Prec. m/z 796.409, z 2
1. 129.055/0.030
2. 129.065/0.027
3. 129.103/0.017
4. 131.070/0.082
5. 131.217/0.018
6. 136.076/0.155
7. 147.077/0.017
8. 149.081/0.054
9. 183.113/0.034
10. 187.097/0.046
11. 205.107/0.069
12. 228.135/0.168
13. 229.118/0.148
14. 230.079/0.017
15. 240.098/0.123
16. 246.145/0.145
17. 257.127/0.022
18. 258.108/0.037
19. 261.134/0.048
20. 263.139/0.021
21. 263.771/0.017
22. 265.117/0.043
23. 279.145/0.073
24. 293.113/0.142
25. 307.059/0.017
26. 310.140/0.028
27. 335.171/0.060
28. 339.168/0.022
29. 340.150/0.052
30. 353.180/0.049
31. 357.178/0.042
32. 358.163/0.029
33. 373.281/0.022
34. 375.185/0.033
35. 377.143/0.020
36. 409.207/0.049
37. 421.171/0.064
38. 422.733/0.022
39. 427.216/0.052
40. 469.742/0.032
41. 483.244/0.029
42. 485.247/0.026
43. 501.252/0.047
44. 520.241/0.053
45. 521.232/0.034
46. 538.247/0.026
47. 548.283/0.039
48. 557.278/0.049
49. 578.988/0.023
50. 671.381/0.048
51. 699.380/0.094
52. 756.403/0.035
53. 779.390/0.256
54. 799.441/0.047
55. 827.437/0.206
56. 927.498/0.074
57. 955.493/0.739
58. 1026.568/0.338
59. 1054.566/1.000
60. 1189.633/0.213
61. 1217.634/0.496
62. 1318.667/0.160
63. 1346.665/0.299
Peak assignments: 246.15 [y2 +QV] | 375.19 [y3 +E] | 538.25 [y4 +Y] | 230.08 [b2 +DN] | 485.25 [b4 +VR] | 699.38 [b6 +TI] | 756.40 [b7 +G] | 827.44 [b8 +A] | 955.49 [b9 +Q] | 1054.57 [b10 +V] | 1217.63 [b11 +Y] | 1346.67 [b12 +E] | 228.14 [y2-H2O] | 229.12 [y2-NH3] | 357.18 [y3-H2O] | 358.16 [y3-NH3] | 520.24 [y4-H2O] | 521.23 [y4-NH3] | 469.74 [b9-NH3++] | 671.38 [a6] | 799.44 [a8] | 927.50 [a9] | 1026.57 [a10] | 1189.63 [a11] | 129.07 [GA internal] | 240.10 [EQ-H2O internal] | 257.13 [GAQ internal] | 258.11 [EQ internal] | 263.14 [VY internal] | 265.12 [YE-CO internal] | 293.11 [YE internal] | 421.17 [YEQ internal] | 136.08 [imm Y]
Sequences that fit:
#1 DNVRTIGAQVYEQV (99%)
Modified residues: none; Calculated mass: 1590.8002 Da; Share of listed intensity explained: 77%; Bond coverage: 9 of 13; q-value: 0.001; Species: Homo sapiens; Observed mass: 1590.803 Da

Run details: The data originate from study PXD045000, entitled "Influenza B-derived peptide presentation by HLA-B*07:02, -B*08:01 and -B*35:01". Organism: Homo sapiens. Sample details: strain: C1R.B*07:02; material: B-lymphoblastoid cells; genotype: transfected with HLA-B*07:02; treatment: uninfected; extract: HLA class I peptides immunopurified with W6/32 antibody; fraction: pool 7. There was no protease digestion in this experiment. Instrument for these spectra: Q Exactive.